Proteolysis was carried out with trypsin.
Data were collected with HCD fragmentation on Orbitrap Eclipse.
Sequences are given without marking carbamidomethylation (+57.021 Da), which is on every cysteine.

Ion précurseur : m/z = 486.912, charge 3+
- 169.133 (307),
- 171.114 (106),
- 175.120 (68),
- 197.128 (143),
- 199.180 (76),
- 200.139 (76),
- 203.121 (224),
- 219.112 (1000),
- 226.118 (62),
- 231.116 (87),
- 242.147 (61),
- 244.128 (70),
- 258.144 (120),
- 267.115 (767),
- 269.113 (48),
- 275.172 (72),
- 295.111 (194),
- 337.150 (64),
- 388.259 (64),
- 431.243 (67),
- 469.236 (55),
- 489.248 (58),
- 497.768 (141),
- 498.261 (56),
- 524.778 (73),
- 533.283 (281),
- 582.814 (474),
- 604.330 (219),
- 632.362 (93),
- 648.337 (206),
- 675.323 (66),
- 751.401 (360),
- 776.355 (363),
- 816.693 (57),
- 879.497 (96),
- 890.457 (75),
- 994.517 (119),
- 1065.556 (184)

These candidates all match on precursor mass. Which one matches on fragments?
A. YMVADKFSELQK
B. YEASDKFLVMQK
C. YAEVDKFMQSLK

Option A.

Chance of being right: 99%
Peak assignments: int VA (171.114), int MV-CO (203.121), int MV (231.116), int DK (244.128), y2-NH3 (258.144), a2 (267.115), y2 (275.172), b2 (295.111), y3 (388.259), y7-H2O²⁺ (431.243), y8-NH3²⁺ (489.248), y8²⁺ (497.768), y9-NH3²⁺ (524.778), y9²⁺ (533.283), y10²⁺ (582.814), y5 (604.330), y11²⁺ (648.337), y6 (751.401), y7 (879.497), y8 (994.517), y9 (1065.556)